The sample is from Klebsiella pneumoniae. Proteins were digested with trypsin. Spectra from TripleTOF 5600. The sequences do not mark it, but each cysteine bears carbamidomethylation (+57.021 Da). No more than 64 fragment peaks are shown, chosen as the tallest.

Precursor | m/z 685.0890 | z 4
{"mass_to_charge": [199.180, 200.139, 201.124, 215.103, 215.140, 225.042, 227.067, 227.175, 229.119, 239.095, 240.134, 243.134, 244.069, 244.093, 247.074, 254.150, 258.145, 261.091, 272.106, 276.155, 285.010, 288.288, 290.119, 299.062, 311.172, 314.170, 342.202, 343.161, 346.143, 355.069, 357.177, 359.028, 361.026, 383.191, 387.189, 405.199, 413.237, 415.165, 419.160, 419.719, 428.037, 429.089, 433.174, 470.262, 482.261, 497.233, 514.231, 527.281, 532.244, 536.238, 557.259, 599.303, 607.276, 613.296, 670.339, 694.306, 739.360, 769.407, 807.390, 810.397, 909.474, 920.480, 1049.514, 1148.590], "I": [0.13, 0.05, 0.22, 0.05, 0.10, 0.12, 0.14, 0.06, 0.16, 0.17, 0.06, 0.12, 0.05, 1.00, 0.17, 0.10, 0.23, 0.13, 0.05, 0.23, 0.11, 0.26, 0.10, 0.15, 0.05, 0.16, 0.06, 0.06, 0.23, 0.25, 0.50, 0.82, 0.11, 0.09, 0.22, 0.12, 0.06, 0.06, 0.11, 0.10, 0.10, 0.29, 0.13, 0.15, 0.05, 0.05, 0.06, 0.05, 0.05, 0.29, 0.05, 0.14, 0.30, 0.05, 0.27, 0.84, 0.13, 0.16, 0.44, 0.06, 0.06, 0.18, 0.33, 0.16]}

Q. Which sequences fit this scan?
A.
- DQIIEAVSAMSVMDVVELISAMEEK, 99%

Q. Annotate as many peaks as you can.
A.
m/z 199.180: II-CO internal
m/z 201.124: IS internal
m/z 215.103: DV internal
m/z 215.140: IE-CO internal
m/z 227.067: b2-NH3
m/z 227.175: II internal
m/z 229.119: VE internal
m/z 243.134: IE internal
m/z 244.093: b2
m/z 247.074: MD internal
m/z 258.145: y2-H2O
m/z 261.091: ME internal
m/z 272.106: SAM-H2O internal
m/z 276.155: y2
m/z 290.119: SAM internal
m/z 314.170: IEA internal
m/z 342.202: VEL internal
m/z 346.143: VMD internal
m/z 357.177: b3
m/z 387.189: y3-H2O
m/z 405.199: y3
m/z 413.237: IEAV internal
m/z 419.160: SAME internal
m/z 433.174: SVMD internal
m/z 470.262: b4
m/z 536.238: y4
m/z 599.303: b5
m/z 607.276: y5
m/z 670.339: b6
m/z 694.306: y6
m/z 769.407: b7
m/z 807.390: y7
m/z 909.474: b9-H2O
m/z 920.480: y8
m/z 1049.514: y9
m/z 1148.590: y10